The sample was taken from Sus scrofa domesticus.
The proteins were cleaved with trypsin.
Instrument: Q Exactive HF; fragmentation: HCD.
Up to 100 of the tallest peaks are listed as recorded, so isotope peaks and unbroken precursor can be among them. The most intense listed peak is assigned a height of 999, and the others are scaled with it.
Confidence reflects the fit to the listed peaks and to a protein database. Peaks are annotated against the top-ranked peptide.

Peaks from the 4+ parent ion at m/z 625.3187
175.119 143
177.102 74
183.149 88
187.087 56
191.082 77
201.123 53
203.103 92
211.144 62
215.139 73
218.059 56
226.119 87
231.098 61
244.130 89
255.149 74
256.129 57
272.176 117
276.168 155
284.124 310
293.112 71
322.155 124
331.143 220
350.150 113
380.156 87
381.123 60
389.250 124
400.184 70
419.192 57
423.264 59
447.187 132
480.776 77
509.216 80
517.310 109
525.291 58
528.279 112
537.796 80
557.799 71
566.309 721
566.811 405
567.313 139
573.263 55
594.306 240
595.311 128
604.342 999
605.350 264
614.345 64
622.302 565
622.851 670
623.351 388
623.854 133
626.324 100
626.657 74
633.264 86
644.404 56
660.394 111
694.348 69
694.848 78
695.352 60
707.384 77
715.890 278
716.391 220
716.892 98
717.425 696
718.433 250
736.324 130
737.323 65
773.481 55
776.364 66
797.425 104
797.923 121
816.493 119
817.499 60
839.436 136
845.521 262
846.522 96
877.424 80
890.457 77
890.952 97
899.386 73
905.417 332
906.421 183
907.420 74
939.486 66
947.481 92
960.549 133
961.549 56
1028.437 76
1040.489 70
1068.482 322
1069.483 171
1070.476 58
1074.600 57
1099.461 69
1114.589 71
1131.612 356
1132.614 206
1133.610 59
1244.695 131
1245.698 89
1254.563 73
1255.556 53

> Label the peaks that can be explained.
y1 (175.119), int. IP-CO (183.149), int. IS (201.123), int. IP (211.144), int. LT (215.139), int. C[Carbamidomethyl]G (218.059), int. DK (244.130), y2 (276.168), int. PGE (284.124), int. EY (293.112), int. YW-CO (322.155), int. C[Carbamidomethyl]GI (331.143), int. YW (350.150), int. YC[Carbamidomethyl]G (381.123), y3 (389.250), int. LGND (400.184), y7++ (423.264), int. PGEY (447.187), y8++ (480.776), b4 (509.216), y4 (517.310), y9++ (537.796), y10-NH3++ (557.799), y10++ (566.309), y10++ 13C (566.811), y10++ 13C2 (567.313), a5 (594.306), a5 13C (595.311), y5 (604.342), y5 13C (605.350), y11-NH3++ (614.345), b5 (622.302), y11++ (622.851), y11++ 13C (623.351), y11++ 13C2 (623.854), int. PGEYW (633.264), y12-NH3++ (707.384), y12++ (715.890), y12++ 13C (716.391), y12++ 13C2 (716.892), y6 (717.425), y6 13C (718.433), y13++ (797.425), y13++ 13C (797.923), y7 (845.521), y7 13C (846.522), a8 (877.424), y15++ (890.457), y15++ 13C (890.952), b8 (905.417), b8 13C (906.421), b8 13C2 (907.420), y8 (960.549), y8 13C (961.549), a9 (1040.489), b9 (1068.482), b9 13C (1069.483), b9 13C2 (1070.476), y9 (1074.600), y10-NH3 (1114.589), y10 (1131.612), y10 13C (1132.614), y10 13C2 (1133.610), y11 (1244.695), y11 13C (1245.698), b10 (1254.563), b10 13C (1255.556)

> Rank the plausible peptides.
KYC[Carbamidomethyl]GIPGEYWLGNDKISQLTR (99%)
Probably co-isolated: RTEEGYYEAITAVELK (3+), giving b5 (573.263), y6 (660.394), b6 (736.324), y7 (773.481), b7 (899.386), b8 (1028.437)